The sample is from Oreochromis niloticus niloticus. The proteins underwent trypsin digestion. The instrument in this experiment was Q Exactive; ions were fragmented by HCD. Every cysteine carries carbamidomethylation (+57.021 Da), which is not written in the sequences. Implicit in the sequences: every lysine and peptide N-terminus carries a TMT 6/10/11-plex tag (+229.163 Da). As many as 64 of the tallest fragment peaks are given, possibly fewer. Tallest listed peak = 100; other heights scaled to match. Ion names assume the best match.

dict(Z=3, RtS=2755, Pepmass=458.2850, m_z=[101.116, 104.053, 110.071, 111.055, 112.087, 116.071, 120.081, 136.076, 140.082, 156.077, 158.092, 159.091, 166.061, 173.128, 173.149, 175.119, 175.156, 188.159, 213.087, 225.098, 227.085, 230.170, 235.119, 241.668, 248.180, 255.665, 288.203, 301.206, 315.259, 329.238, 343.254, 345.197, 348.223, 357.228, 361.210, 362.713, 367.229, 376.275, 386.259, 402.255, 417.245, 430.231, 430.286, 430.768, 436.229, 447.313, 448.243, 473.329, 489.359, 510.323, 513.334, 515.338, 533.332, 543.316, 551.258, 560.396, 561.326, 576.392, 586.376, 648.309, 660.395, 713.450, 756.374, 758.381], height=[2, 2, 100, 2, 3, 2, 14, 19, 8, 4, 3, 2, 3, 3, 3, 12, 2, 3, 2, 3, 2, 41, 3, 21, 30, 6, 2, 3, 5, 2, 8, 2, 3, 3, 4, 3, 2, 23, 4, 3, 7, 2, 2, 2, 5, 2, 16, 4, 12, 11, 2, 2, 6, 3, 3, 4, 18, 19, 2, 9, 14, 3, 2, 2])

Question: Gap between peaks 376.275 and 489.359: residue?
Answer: The gap equals 113.084 and corresponds to leucine or isoleucine (L/I), which has a residue mass of 113.084.

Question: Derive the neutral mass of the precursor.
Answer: 1371.833 Da, i.e. (m/z − 1.00728) × 3.

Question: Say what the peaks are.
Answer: 376.275: y_1 +K; 489.359: y_2 +L; 576.392: y_3 +S; 713.450: y_4 +H; 357.228: y_4++; 361.210: b_1 +M; 448.243: b_2 +S; 561.326: b_3 +I; 660.395: b_4 +V; 348.223: y_4-H2O++; 430.231: b_2-H2O; 543.316: b_3-H2O; 533.332: a_3; 225.098: internal HS; 104.053: immonium M; 110.071: immonium H; 230.170: tag ion

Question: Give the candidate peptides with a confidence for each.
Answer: MSIVHSLK
Confidence in the match: near certain

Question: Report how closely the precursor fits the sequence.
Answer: With a calculated m/z of 458.2844, the error comes to +1.3 ppm.

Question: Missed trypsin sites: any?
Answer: None.

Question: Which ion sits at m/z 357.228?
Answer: The ion y_4++ gives the peak at m/z 357.228; it corresponds to the last 4 residues (HSLK), charge 2+.

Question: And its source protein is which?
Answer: Serotransferrin (LOC106097915, I3JU26), residues 325 to 332; it is shared, with other genes numbering 2.